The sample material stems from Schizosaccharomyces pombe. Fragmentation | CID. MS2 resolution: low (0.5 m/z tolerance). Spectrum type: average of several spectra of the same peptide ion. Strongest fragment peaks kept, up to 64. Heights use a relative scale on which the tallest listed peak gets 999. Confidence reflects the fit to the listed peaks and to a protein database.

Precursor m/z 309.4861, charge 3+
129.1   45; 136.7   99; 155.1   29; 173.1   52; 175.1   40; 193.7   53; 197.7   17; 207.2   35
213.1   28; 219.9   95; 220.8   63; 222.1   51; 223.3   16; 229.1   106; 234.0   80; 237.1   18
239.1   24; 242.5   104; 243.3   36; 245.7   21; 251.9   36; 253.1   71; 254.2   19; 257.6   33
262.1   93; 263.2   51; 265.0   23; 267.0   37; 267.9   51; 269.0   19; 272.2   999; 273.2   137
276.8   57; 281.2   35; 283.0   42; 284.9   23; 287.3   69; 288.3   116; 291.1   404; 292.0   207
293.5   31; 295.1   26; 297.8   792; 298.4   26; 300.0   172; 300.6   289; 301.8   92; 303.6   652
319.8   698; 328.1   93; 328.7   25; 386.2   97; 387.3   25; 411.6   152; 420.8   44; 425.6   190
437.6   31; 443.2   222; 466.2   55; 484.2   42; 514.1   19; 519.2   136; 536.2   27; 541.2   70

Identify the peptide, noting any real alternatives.
* SSHTAGNPR	good

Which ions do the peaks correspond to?
272.2: y2 | 303.6: precursor-18^3 | 443.2: y4 | 242.5: b5^2 | 136.7: y2^2 | 386.2: y3 | 262.1: b6-18^2 | 328.1: b7^2 | 541.2: b6 | 484.2: b5 | 387.3: y3+i

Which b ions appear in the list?
b5, b6 and b7.

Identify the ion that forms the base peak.
The ion y2 accounts for m/z 272.2: the last 2 residues (PR), charge 1+.

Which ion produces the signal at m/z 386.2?
The peak at m/z 386.2 is y3: the last 3 residues (NPR), charge 1+.

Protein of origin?
Mitochondrial acidic protein mam33 (SPBC776.07, O94675), residues 50 to 58.